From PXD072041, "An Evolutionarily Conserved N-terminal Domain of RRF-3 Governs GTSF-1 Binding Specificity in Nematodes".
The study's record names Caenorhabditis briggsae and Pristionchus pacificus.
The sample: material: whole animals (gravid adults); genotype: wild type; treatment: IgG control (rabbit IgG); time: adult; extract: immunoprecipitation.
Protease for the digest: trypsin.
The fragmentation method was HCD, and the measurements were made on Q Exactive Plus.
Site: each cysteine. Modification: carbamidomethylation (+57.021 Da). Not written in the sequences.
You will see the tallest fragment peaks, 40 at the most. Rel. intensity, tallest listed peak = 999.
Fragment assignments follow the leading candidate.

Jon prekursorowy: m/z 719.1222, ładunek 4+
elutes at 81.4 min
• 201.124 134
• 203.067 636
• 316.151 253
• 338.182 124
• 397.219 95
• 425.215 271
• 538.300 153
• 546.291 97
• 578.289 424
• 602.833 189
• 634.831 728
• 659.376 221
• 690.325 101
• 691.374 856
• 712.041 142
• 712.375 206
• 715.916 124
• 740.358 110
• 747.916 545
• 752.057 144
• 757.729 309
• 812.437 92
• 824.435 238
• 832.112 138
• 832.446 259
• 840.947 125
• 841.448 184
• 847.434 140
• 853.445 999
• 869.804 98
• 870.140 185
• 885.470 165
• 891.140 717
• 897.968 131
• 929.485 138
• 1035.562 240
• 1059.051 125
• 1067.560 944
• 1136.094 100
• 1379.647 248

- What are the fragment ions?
  578.289 is y9++; 634.831 is y10++; 691.374 is y11++; 747.916 is y12++; 812.437 is y13++; 840.947 is y14++; 897.968 is y15++; 1067.560 is y18++; 712.041 is y18+++; 1136.094 is y19++; 757.729 is y19+++; 824.435 is y21+++; 853.445 is y22+++; 891.140 is y23+++; 929.485 is y24+++; 203.067 is b2; 316.151 is b3; 740.358 is b7; 1379.647 is b13; 690.325 is b13++; 546.291 is y9-CH4SO++; 602.833 is y10-CH4SO++; 659.376 is y11-CH4SO++; 715.916 is y12-CH4SO++; 1035.562 is y18-CH4SO++; 1059.051 is y18-NH3++; 201.124 is int. LS; 338.182 is int. SIH; 425.215 is int. SSIH; 712.375 is y18+++ isotope; 841.448 is y14++ isotope

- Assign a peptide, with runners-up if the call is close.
  1) SDLSSIHPLENGEILLNLM[Oxidation]EHRPSR | 99%

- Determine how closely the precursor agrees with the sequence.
  +3.3 ppm, based on a calculated m/z of 719.1198.